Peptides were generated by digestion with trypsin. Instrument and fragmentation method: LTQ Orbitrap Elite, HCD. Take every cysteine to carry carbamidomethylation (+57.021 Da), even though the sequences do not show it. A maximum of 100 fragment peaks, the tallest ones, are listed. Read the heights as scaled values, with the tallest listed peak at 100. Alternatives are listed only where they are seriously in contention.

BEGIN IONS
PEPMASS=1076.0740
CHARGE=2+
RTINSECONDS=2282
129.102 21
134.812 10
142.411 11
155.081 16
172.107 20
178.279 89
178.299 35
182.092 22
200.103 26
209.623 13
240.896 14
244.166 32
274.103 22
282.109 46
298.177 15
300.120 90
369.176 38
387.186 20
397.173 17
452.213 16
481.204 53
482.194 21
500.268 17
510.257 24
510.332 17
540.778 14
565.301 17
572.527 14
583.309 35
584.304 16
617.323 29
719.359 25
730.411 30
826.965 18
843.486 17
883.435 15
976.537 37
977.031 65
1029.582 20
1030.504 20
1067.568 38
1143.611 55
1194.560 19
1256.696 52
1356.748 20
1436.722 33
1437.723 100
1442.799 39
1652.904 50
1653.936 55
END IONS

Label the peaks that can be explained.
617.323,y_5
730.411,y_6
843.486,y_7
1029.582,y_8
1143.611,y_9
1256.696,y_10
1442.799,y_12
826.965,y_14++
976.537,y_17++
200.103,b_2
129.102,y_1-H2O
182.092,b_2-H2O
481.204,b_5-H2O
482.194,b_5-NH3
172.107,a_2
1067.568,p-NH3++
282.109,int PSD-H2O
298.177,int PIS
300.120,int PSD
397.173,int PSDP
510.257,int PSDPI
977.031,y_17++ iso1

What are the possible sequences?
QAPSDPISVLNWLLNDLQK - 0.99
Likely interfering peptide: DASILTIPMHFWALFYPK (2+, m/z 1075.56): y_2 244.166, b_3 274.103, b_4 387.186, b_5 500.268, y_11 1436.722